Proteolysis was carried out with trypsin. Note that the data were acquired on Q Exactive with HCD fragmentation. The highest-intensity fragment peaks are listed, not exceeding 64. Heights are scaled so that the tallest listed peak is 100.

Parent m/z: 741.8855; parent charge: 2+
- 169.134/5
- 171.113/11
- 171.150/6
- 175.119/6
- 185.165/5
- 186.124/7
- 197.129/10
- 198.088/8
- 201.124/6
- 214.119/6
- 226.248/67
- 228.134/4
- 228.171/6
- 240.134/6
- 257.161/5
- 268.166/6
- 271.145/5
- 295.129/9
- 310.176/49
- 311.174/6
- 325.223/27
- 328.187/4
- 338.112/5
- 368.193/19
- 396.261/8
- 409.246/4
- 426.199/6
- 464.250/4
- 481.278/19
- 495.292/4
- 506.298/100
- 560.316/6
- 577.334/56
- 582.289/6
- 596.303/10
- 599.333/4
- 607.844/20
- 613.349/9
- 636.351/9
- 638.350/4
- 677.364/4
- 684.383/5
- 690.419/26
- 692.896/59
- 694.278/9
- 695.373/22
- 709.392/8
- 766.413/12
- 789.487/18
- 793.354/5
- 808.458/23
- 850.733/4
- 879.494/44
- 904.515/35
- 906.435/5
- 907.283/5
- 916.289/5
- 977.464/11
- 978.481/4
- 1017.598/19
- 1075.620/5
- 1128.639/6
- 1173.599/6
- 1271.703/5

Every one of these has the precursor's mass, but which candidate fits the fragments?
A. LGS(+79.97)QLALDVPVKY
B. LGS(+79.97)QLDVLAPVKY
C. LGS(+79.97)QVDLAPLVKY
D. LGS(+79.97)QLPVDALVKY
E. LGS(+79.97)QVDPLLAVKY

B fits best.

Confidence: confident, 99%
Peak identities: int PV-CO 169.13, b2 171.11, int PV 197.13, int VK 228.17, b3-H3PO4 240.13, int APV 268.17, y2 310.18, int PVK 325.22, int LDV 328.19, b3 338.11, b4-H3PO4 368.19, int APVK 396.26, y3 409.25, b5-H3PO4 481.28, y4 506.30, y5 577.33, b6-H3PO4 596.30, y11-H3PO4²⁺ 607.84, y12-H3PO4²⁺ 636.35, y6 690.42, prec-H3PO4²⁺ 692.90, b6 694.28, b7-H3PO4 695.37, y7 789.49, b7 793.35, b8-H3PO4 808.46, b9-H3PO4 879.49, y8 904.52, b8 906.44, b9 977.46, y9 1017.60, b11-H3PO4 1075.62, y10-NH3 1128.64, b11 1173.60, y12-H3PO4 1271.70